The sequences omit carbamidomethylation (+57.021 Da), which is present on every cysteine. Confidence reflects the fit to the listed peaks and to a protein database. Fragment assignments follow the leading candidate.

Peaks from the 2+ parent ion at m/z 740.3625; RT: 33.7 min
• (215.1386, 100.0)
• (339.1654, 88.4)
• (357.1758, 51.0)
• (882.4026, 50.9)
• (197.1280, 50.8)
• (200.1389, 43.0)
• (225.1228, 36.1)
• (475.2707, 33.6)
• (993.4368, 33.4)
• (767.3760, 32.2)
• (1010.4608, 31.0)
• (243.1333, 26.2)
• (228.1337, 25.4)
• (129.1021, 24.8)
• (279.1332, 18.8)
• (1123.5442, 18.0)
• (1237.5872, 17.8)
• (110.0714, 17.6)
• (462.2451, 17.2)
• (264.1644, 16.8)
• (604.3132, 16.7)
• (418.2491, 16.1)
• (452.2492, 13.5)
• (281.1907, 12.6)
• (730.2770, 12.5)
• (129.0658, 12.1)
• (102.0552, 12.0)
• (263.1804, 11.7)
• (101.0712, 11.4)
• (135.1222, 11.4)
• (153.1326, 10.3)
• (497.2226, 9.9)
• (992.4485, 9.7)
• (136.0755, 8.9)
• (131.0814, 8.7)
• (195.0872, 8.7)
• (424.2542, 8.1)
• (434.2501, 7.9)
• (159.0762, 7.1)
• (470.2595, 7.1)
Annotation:
101.0712	immonium Q
102.0552	a1
110.0714	immonium H
135.1222	y1-H2O
136.0755	immonium Y
153.1326	y1
195.0872	internal-GH
200.1389	internal-IN-CO
215.1386	a2
225.1228	b2-H2O
228.1337	internal-IN
243.1333	b2
263.1804	y2-H2O
264.1644	y2-NH3
281.1907	y2
339.1654	b3-H2O
357.1758	b3
418.2491	y3
452.2492	b4-H2O
470.2595	b4
475.2707	y4
497.2226	y8-NH3^2+
604.3132	y5
767.3760	y6
882.4026	y7
992.4485	y8-H2O
993.4368	y8-NH3
1010.4608	y8
1123.5442	y9
1237.5872	y10
Candidates, best first: {"EINLQDYEGHQK(+6)": "very high"}
Molecular formula: C57[13C]6H96N18O23 | Calculated monoisotopic mass: 1478.7097 Da | Precursor mass error: +0.5 ppm | Explained intensity: 82%

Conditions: The biological source of the sample is Mus musculus. Sample conditions: treatment: pulsed SILAC heavy lysine diet. Digestion: trypsin. These are HCD spectra.